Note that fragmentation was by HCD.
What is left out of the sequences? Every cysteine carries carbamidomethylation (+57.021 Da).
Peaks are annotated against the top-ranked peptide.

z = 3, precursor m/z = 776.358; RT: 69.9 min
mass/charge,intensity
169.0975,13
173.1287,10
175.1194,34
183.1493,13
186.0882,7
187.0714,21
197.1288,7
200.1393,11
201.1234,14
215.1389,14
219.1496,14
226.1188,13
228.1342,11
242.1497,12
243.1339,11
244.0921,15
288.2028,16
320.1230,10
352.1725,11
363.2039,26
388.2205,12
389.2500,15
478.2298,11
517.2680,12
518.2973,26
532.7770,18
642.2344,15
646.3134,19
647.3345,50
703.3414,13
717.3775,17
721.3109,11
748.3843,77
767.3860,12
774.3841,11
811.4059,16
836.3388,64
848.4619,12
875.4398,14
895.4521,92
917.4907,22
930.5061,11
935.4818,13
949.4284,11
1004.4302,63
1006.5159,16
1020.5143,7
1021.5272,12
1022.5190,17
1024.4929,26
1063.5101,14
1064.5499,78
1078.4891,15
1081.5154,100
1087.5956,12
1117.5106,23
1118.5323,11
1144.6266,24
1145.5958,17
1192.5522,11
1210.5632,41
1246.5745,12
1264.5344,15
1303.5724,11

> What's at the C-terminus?
Residue: arginine (R).

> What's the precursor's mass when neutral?
That works out to 2326.052 Da: (m/z − 1.00728) × 3.

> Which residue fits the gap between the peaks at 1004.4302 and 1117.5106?
The residue mass of leucine or isoleucine (L/I) is 113.0841, which matches the gap of 113.0804.

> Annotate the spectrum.
175.1194 = y1 +R, 288.2028 = y2 +I, 389.2500 = y3 +T, 518.2973 = y4 +E, 647.3345 = y5 +E, 748.3843 = y6 +T, 895.4521 = y7 +F, 1024.4929 = y8 +E, 1081.5154 = y9 +G, 1210.5632 = y10 +E, 169.0975 = b2 +PA, 363.2039 = b4 +PP, 517.2680 = b6 +PG, 646.3134 = b7 +E, 703.3414 = b8 +G, 774.3841 = b9 +A, 1004.4302 = b11 +DD, 1117.5106 = b12 +L, 1246.5745 = b13 +E, 1303.5724 = b14 +G, 1063.5101 = y9-H2O, 1192.5522 = y10-H2O, 187.0714 = int(GE), 197.1288 = int(TI-H2O), 215.1389 = int(TI), 243.1339 = int(LE), 244.0921 = int(GEG), 478.2298 = int(PPPGE)

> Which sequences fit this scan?
PAPPPGEGADDLEGEFTEETIR (prob. 0.99)

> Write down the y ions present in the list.
y1, y2, y3, y4, y5, y6, y7, y8, y9 and y10.

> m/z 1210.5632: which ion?
m/z 1210.5632 = y10; the last 10 residues (EGEFTEETIR), charge 1+.